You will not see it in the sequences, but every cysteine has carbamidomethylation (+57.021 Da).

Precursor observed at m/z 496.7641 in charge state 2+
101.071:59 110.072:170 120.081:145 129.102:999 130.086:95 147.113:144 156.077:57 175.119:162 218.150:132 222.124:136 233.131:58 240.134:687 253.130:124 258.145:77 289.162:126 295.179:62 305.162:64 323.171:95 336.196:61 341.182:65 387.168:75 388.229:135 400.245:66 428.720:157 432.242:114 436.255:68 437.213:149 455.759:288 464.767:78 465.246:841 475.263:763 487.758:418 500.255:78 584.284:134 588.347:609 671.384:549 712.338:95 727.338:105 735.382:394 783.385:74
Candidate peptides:
#1 EKM[Oxidation]ISVNR (0.99)
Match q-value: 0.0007; From protein: Small ribosomal subunit protein uS5 (rpsE, Q2SU44); Species: Burkholderia thailandensis; Residues the ladder does not order: none
Assigned peaks: 475.263 y4, 240.134 b2-H2O, 588.347 y5, 671.384 y6-CH4SO, 487.758 prec-H2O^2+, 735.382 y6, 175.119 y1, 388.229 y3, 289.162 y2, 432.242 y7^2+, 500.255 b4-H2O, 464.767 prec-CH4SO^2+, 258.145 b2, 387.168 b3-H2O, 400.245 y7-CH4SO^2+, 341.182 b3-CH4SO

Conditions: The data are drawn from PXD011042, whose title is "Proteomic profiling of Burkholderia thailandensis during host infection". The study covers Homo sapiens and Burkholderia thailandensis. Digestion enzyme: trypsin. Mass spectrometer: Q Exactive.